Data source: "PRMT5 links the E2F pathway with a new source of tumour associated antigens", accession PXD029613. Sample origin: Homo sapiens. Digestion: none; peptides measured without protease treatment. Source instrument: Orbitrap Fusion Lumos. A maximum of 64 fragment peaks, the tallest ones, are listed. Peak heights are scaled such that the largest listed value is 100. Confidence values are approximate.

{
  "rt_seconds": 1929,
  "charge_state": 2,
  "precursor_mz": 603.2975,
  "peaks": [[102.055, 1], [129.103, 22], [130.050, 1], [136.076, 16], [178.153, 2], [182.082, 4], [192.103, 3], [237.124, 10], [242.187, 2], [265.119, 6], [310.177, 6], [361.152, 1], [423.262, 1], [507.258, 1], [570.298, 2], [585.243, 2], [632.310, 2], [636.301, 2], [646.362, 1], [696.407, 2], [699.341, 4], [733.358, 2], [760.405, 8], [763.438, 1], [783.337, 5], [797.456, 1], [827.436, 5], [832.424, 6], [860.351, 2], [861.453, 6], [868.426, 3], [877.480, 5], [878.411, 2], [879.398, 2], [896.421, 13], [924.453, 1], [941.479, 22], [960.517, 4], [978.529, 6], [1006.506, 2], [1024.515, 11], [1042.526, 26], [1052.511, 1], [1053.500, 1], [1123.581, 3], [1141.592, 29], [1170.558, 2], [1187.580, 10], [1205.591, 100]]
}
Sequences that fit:
* YTNKEM(+15.99)LKY: 99%
PTMs: oxidation on M6; Chemical formula: C54H84N12O17S; Protein: 3'-5' RNA helicase YTHDC2 (YTHDC2, Q9H6S0); Measured neutral mass: 1204.580 Da; Order not shown by the fragments: none
Fragment assignments: 182.082 = y1; 310.177 = y2; 423.262 = y3; 570.298 = y4; 699.341 = y5; 827.436 = y6; 941.479 = y7; 1042.526 = y8; 265.119 = b2; 507.258 = b4; 636.301 = b5; 783.337 = b6; 896.421 = b7; 1024.515 = b8; 763.438 = y6-CH4SO; 877.480 = y7-CH4SO; 924.453 = y7-NH3; 978.529 = y8-CH4SO; 361.152 = b3-H2O; 832.424 = b7-CH4SO; 878.411 = b7-H2O; 879.398 = b7-NH3; 960.517 = b8-CH4SO; 1006.506 = b8-H2O; 237.124 = a2; 868.426 = a7; 1205.591 = precursor; 102.055 = imm E; 136.076 = imm Y